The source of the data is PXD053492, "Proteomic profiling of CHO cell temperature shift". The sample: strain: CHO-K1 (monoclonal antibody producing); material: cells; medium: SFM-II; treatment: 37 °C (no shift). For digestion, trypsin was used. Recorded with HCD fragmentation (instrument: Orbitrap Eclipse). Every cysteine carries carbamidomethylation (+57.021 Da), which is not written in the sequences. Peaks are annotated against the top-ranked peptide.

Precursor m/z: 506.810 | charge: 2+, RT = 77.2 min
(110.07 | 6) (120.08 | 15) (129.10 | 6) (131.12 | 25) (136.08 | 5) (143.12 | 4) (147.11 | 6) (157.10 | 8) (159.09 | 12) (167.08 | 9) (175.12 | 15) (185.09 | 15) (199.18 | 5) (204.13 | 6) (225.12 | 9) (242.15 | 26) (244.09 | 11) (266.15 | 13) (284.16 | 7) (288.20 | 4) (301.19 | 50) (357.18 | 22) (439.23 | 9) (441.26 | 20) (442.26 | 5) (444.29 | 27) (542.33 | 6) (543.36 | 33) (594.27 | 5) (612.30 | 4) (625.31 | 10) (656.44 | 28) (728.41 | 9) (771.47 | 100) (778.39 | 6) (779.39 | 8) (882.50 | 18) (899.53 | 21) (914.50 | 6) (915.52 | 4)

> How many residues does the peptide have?
It has 9 residues.

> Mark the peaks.
y1 175.12 | y2 288.20 | y4 444.29 | y5 543.36 | y6 656.44 | y7 771.47 | y8 899.53 | b2 242.15 | b3 357.18 | y8-NH3 882.50 | y8-H2O++ 441.26 | b2-NH3 225.12 | int. VG-CO 129.10 | int. VG 157.10 | int. QD 244.09

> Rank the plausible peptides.
IQDIVGVLR - 0.99

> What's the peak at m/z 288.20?
Peak m/z 288.20 -> y2: the last 2 residues (LR), charge 1+.

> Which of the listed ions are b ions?
b2 and b3.